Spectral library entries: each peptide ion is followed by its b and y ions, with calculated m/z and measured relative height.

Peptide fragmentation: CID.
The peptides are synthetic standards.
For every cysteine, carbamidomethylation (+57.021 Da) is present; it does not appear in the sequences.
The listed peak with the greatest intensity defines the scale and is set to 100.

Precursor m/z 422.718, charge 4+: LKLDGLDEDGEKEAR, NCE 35
168.436|1 = y(4)+++
175.119|1 = y(1)+
178.139|1 = b(3)++
188.103|1 = y(3)++
211.450|1 = y(5)+++
230.457|1 = y(6)+++
235.652|1 = b(4)++
242.186|3 = b(2)+
246.156|4 = y(2)+
252.150|1 = y(4)++
264.163|1 = b(5)++
311.814|6 = y(8)+++
316.672|1 = y(5)++
320.705|10 = b(6)++
345.182|10 = y(6)++
350.156|15 = y(9)+++
355.270|1 = b(3)+
375.199|2 = y(3)+
378.219|7 = b(7)++
387.851|6 = y(10)+++
402.696|10 = y(7)++
438.558|1 = b(12)+++
442.740|1 = b(8)++
445.200|1 = y(12)+++
467.217|13 = y(8)++
470.297|6 = b(4)+
481.572|2 = b(13)+++
482.895|7 = y(13)+++
500.253|2 = b(9)++
503.294|1 = y(4)+
524.731|100 = y(9)++
525.593|86 = y(14)+++
527.319|9 = b(5)+
581.273|2 = y(10)++
609.784|5 = y(11)++
632.336|1 = y(5)+
640.403|4 = b(6)+
657.333|1 = b(12)++
667.297|1 = y(12)++
689.358|1 = y(6)+
721.854|1 = b(13)++
723.839|1 = y(13)++
755.430|1 = b(7)+
757.373|1 = b(14)++
787.886|1 = y(14)++
804.385|1 = y(7)+
884.472|1 = b(8)+
999.499|1 = b(9)+
1185.563|1 = b(11)+

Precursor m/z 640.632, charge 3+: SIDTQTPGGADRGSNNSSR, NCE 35
201.123|4 = b(2)+
232.117|1 = y(4)++
262.151|1 = y(2)+
289.138|1 = y(5)++
316.150|4 = b(3)+
349.183|1 = y(3)+
361.165|1 = y(7)++
417.198|4 = b(4)+
439.215|6 = y(8)++
463.226|1 = y(4)+
496.729|1 = y(9)++
532.247|1 = y(10)++
545.257|5 = b(5)+
560.758|2 = y(11)++
577.269|1 = y(5)+
589.269|3 = y(12)++
600.286|1 = b(12)++
628.797|41 = b(13)++
637.795|1 = y(13)++
646.304|1 = b(6)+
664.301|1 = y(6)+
672.313|1 = b(14)++
688.319|39 = y(14)++
721.322|2 = y(7)+
743.357|5 = b(7)+
752.348|16 = y(15)++
800.378|1 = b(8)+
802.872|19 = y(16)++
829.872|1 = b(17)++
857.400|1 = b(9)+
860.386|100 = y(17)++
873.388|1 = b(18)++
877.423|1 = y(8)+
928.437|1 = b(10)+
1043.464|1 = b(11)+
1120.509|1 = y(11)+
1177.530|1 = y(12)+
1199.565|1 = b(12)+
1274.583|1 = y(13)+

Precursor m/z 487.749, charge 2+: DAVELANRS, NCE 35
187.071|6 = b(2)+
224.119|1 = y(4)++
262.151|2 = y(2)+
280.661|1 = y(5)++
286.140|12 = b(3)+
345.182|1 = y(6)++
376.194|14 = y(3)+
394.717|13 = y(7)++
415.182|11 = b(4)+
430.235|3 = y(8)++
435.227|100 = b(8)++
447.231|27 = y(4)+
528.266|16 = b(5)+
560.315|17 = y(5)+
599.304|10 = b(6)+
689.358|28 = y(6)+
713.346|1 = b(7)+
788.426|4 = y(7)+
859.463|1 = y(8)+
869.448|5 = b(8)+

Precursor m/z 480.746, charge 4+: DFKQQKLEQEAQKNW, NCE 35
196.102|1 = b(3)++
205.097|9 = y(1)+
224.121|1 = y(3)++
259.141|1 = b(6)+++
260.132|1 = b(4)++
263.103|3 = b(2)+
288.150|4 = y(4)++
319.140|1 = y(2)+
323.669|6 = y(5)++
324.161|6 = b(5)++
388.190|3 = y(6)++
388.208|3 = b(6)++
391.198|1 = b(3)+
425.223|1 = y(10)+++
444.751|4 = b(7)++
452.220|5 = y(7)++
467.909|19 = y(11)+++
509.272|2 = b(8)++
510.595|1 = y(12)+++
516.741|2 = y(8)++
519.256|2 = b(4)+
573.283|100 = y(9)++
573.301|100 = b(9)++
575.294|73 = y(4)+
602.316|3 = y(14)+++
637.330|2 = y(10)++
637.822|72 = b(10)++
646.331|13 = y(5)+
647.315|7 = b(5)+
673.341|13 = b(11)++
701.360|1 = y(11)++
737.370|7 = b(12)++
765.389|1 = y(12)++
775.373|3 = y(6)+
775.410|3 = b(6)+
801.418|17 = b(13)++
829.436|1 = y(13)++
858.439|1 = b(14)++
888.494|1 = b(7)+
902.971|1 = y(14)++
903.432|1 = y(7)+
1017.536|1 = b(8)+
1032.474|1 = y(8)+

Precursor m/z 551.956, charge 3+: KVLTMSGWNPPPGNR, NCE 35
171.131|1 = b(3)++
175.119|4 = y(1)+
222.122|2 = y(4)++
228.171|1 = b(2)+
270.648|8 = y(5)++
287.175|1 = b(5)++
289.162|1 = y(2)+
319.174|90 = y(6)++
341.255|5 = b(3)+
346.183|2 = y(3)+
359.202|5 = b(7)++
376.196|20 = y(7)++
442.302|6 = b(4)+
443.236|17 = y(4)+
452.241|9 = b(8)++
469.236|4 = y(8)++
497.746|6 = y(9)++
509.263|32 = b(9)++
540.289|100 = y(5)+
541.262|15 = y(10)++
557.789|3 = b(10)++
573.343|9 = b(5)+
606.316|6 = b(11)++
606.783|6 = y(11)++
637.342|65 = y(6)+
657.306|7 = y(12)++
660.375|16 = b(6)+
683.353|5 = b(13)++
717.396|6 = b(7)+
740.374|5 = b(14)++
751.385|5 = y(7)+
763.383|31 = y(14)++
903.476|13 = b(8)+
937.464|1 = y(8)+
994.485|1 = y(9)+
1017.519|25 = b(9)+
1081.517|1 = y(10)+
1114.571|1 = b(10)+
1211.624|1 = b(11)+